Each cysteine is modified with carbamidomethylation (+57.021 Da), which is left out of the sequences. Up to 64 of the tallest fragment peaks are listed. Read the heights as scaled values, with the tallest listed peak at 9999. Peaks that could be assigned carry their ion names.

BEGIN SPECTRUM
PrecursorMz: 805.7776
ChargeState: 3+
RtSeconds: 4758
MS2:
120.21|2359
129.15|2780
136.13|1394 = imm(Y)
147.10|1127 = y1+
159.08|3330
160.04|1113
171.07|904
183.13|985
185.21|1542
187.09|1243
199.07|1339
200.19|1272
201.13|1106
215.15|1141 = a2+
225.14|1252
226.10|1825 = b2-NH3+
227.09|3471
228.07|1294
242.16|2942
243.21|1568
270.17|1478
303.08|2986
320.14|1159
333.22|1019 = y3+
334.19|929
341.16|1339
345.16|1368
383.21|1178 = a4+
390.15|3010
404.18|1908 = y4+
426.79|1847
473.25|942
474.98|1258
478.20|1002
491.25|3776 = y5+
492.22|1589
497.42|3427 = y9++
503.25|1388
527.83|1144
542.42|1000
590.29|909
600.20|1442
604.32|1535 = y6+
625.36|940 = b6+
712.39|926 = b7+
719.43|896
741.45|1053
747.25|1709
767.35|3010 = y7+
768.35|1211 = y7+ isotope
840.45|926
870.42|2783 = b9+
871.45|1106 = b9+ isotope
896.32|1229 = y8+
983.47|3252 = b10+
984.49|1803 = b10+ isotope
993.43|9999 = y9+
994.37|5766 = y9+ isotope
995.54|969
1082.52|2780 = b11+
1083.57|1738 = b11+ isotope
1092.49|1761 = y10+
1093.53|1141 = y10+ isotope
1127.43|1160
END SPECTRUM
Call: NKPATLSTGLVIQVPEYLSAGEK - secure
Mods: none
Elemental formula: C108H179N27O35
Precursor error: +2.2 ppm
Precursor neutral mass: 2414.311 Da
Residues whose order the peaks leave open: N1-L6, T8-G9, I12-Q13, G21-E22

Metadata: Biological source: Salmonella phage SPN3US. The sample: material: cells; medium: M9CA medium with glucose. The proteins were cleaved with trypsin. Instrument used: Orbitrap Fusion Lumos. Fragments were measured at unit resolution, so match them within 0.5 m/z.